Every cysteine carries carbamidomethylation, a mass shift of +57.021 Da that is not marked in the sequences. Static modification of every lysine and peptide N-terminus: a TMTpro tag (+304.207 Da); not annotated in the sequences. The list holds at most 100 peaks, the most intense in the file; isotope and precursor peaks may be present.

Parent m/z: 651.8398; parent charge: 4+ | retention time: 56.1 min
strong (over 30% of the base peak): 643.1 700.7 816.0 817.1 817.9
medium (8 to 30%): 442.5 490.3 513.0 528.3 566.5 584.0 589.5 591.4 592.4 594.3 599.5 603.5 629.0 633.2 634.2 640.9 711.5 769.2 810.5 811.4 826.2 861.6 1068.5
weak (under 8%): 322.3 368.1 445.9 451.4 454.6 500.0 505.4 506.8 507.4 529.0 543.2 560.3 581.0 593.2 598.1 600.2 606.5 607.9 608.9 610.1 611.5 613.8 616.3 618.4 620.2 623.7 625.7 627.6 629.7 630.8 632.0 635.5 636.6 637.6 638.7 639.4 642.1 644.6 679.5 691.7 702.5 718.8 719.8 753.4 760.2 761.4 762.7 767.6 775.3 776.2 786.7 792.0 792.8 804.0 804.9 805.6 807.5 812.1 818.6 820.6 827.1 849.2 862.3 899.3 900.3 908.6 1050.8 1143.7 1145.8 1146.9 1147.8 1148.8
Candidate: AESSQTCHSEQGDKK - secure
Calculated monoisotopic mass: 2603.3431 Da | Error: -5.0 ppm | Bond coverage: 10 of 14 | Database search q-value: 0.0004 | Precursor neutral mass: 2603.330 Da | Residues whose order the peaks leave open: A1-E2, S9-E10, G12-D13
Labelled peaks: 442.5 y2 2+, 451.4 y1, 505.4 b2, 513.0 y8 3+, 528.3 y4 2+, 566.5 y9 3+, 603.5 b8 2+, 643.1 y11 3+, 679.5 b4, 700.7 y7 2+, 711.5 b10 2+, 769.2 y8 2+, 807.5 b5, 861.6 b13 2+, 908.6 b6, 1068.5 b7

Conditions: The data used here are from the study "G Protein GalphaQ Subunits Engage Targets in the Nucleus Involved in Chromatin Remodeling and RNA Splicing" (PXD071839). Sampled organism(s): Homo sapiens. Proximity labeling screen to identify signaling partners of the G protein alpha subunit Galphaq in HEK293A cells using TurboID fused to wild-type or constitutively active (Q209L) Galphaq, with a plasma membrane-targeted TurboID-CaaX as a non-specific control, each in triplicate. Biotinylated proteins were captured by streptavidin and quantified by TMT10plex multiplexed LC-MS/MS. Experimental condition: strain: HEK293A; material: cells; extract: streptavidin pulldown of biotinylated proteins; multiplexed conditions: Galphaq(Q209L)-TurboID, Galphaq(wild type)-TurboID, TurboID-CaaX control. The digestion used trypsin. Run on Orbitrap Fusion, fragmented with CID. The fragment scans are low resolution (about ±0.5 m/z).